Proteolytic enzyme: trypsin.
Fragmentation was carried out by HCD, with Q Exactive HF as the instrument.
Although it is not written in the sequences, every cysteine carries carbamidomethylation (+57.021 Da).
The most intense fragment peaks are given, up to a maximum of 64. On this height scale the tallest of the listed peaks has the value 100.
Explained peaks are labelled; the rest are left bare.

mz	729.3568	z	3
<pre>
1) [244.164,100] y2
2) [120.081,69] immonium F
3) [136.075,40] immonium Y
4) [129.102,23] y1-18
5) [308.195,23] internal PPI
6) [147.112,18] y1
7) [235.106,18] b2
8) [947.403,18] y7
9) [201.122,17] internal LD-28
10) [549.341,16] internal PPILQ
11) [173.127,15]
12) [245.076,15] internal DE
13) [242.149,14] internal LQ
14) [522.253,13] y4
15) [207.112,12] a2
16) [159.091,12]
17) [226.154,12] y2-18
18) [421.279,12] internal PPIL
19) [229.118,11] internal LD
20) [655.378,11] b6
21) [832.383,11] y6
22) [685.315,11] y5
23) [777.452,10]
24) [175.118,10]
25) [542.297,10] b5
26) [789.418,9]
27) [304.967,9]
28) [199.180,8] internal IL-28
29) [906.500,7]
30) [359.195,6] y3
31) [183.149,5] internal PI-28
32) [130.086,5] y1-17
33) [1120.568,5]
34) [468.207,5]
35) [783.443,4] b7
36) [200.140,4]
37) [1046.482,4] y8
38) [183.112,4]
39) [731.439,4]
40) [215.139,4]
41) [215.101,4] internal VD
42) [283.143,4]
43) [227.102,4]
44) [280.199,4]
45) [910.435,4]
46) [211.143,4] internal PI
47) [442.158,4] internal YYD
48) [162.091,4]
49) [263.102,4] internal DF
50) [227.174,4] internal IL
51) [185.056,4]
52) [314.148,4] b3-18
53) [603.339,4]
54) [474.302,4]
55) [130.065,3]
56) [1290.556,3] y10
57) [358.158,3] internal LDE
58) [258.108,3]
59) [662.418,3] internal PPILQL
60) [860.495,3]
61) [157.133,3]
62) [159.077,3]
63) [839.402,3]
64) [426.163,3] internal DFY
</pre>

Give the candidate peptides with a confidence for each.
FSPPILQLDEVDFYYDPK, probability 99%

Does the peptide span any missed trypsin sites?
No.

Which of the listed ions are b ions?
b2, b5, b6 and b7.

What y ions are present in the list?
y1, y2, y3, y4, y5, y6, y7, y8 and y10.